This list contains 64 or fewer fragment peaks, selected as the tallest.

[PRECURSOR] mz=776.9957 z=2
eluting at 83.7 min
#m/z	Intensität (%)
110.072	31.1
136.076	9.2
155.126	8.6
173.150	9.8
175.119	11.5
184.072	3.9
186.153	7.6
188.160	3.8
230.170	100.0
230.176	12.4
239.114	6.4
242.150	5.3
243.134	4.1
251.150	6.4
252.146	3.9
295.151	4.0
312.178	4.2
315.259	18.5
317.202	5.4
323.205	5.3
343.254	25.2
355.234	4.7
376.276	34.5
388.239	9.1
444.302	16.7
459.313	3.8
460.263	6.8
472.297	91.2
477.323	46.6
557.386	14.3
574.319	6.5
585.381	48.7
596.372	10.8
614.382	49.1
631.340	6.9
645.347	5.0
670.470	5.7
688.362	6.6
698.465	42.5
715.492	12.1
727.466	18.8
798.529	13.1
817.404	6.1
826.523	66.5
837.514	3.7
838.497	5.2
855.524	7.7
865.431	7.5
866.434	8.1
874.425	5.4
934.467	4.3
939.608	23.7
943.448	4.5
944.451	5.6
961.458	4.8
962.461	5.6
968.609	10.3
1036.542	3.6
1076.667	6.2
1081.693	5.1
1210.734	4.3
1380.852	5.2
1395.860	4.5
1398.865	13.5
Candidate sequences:
1) [TMT6plex]-LEILQIHTK[TMT6plex] (very high, 99%)
Calculated monoisotopic mass: 1551.9754 Da
Bonds covered: 8 of 8
Protein match: Transitional endoplasmic reticulum ATPase (VCP, P55072)
Protein's organism: Homo sapiens
Neutral mass: 1551.977 Da
Stretches of unproven order: none
Fragment assignments: 110.07 (immonium H), 230.17 (intact tag), 239.11 (internal-HT), 242.15 (internal-LQ), 243.13 (internal-EI), 251.15 (internal-IH), 315.26 (a1), 343.25 (b1), 355.23 (y4-18(2+)), 376.28 (y1), 444.30 (a2), 459.31 (y2-18), 472.30 (b2), 477.32 (y2), 557.39 (a3), 585.38 (b3), 596.37 (y3-18), 614.38 (y3), 670.47 (a4), 698.47 (b4), 727.47 (y4), 798.53 (a5), 826.52 (b5), 837.51 (y5-18), 838.50 (y5-17), 855.52 (y5), 939.61 (b6), 968.61 (y6), 1076.67 (b7), 1081.69 (y7), 1210.73 (y8)

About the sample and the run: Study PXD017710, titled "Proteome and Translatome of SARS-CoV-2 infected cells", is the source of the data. The sample originates from Homo sapiens. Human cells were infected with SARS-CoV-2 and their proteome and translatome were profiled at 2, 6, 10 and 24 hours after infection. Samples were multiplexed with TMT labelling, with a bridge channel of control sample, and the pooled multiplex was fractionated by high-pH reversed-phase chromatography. The sample: run type: fraction series; material: cells; fraction: 7. The protease here was trypsin. Mass spectrometer Q Exactive HF, fragmentation HCD.